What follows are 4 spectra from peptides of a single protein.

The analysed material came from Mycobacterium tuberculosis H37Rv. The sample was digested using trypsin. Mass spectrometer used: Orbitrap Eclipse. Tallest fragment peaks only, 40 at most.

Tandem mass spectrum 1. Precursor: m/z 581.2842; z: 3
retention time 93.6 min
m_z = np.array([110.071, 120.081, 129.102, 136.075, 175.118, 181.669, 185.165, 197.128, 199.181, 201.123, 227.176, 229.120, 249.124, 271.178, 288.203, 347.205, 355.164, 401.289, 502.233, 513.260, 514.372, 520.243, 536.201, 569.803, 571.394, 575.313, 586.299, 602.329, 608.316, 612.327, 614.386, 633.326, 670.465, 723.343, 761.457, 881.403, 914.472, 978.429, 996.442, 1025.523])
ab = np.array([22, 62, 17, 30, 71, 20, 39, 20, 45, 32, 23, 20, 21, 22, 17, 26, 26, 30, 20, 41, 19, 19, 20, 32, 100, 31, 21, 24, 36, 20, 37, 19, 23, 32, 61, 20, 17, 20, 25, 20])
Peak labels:
175.118  y1 +R
347.205  y3 +AT
608.316  y5 +NF
723.343  y6 +D
996.442  y9 +DGT
520.243  b4
633.326  b5 +I
978.429  y9-H2O
502.233  b4-H2O
120.081  Imm-F
136.075  Imm-Y
Shortlist:
1) QYDLILDGTDNFATR: 0.99

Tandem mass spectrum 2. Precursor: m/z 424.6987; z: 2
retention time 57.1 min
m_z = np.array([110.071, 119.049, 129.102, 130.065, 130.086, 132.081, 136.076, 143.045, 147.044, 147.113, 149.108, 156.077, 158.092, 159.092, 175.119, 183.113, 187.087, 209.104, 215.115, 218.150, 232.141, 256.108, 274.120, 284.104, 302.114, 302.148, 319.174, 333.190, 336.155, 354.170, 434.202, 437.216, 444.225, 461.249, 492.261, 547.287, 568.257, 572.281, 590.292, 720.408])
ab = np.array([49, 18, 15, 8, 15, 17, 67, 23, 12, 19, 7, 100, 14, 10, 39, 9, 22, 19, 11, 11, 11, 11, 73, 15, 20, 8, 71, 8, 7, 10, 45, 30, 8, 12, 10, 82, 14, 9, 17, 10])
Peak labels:
175.119  y1 +R
232.141  y2 +G
319.174  y3 +S
434.202  y4 +D
547.287  y5 +L
302.114  b2 +DW
158.092  y1-NH3
215.115  y2-NH3
302.148  y3-NH3
284.104  b2-H2O
274.120  a2
159.092  Imm-W
Shortlist:
1) DWLDSGR: 0.99

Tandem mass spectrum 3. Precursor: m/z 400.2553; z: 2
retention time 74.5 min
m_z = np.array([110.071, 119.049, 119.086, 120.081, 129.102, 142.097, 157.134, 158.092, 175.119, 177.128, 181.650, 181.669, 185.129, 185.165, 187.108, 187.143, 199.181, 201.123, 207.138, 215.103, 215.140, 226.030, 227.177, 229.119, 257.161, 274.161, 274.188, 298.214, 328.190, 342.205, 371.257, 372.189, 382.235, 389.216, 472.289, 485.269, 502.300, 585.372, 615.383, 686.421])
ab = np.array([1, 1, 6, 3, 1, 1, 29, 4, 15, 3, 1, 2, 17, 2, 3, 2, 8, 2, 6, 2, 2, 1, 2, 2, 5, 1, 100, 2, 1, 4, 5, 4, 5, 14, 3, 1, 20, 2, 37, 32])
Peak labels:
175.119  y1 +R
274.188  y2 +V
389.216  y3 +D
502.300  y4 +I
615.383  y5 +L
686.421  y6 +A
185.129  b2 +LA
298.214  b3 +L
158.092  y1-NH3
257.161  y2-NH3
372.189  y3-NH3
485.269  y4-NH3
157.134  a2
187.108  int(DV-CO)
199.181  int(LI-CO)
201.123  int(ID-CO)
215.103  int(DV)
227.177  int(LI)
229.119  int(ID)
342.205  int(LID)
Shortlist:
1) LALIDVR: 0.99

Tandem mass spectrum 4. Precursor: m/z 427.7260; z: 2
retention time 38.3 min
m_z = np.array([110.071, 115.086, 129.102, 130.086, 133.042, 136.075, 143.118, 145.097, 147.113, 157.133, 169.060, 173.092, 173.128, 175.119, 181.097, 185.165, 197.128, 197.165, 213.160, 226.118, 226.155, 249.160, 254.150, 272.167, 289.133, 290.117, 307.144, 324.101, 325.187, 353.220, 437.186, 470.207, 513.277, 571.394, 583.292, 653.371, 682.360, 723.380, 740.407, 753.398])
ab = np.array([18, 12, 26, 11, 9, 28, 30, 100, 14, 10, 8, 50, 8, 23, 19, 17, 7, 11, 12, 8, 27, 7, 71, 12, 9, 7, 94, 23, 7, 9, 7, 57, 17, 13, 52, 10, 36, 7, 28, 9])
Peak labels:
147.113  y1 +K
307.144  y2 +C[+57.0215]
470.207  y3 +Y
583.292  y4 +L
682.360  y5 +V
753.398  y6 +A
173.092  b2 +TA
129.102  y1-H2O
130.086  y1-NH3
289.133  y2-H2O
290.117  y2-NH3
254.150  b3-H2O
145.097  a2
185.165  int(VL-CO)
213.160  int(VL)
324.101  int(YC[+57.0215])
437.186  int(LYC[+57.0215])
133.042  Imm-C(cam)
136.075  Imm-Y
Shortlist:
1) TAVLYC[+57.0215]K: 0.99

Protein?
Probable adenylyltransferase/sulfurtransferase MoeZ (moeZ, P9WMN7).

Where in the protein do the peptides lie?
QYDLILDGTDNFATR (132-146), DWLDSGR (296-302), LALIDVR (304-310), TAVLYCK (345-351).

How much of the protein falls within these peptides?
The covered part amounts to 36 of 392 residues (9%).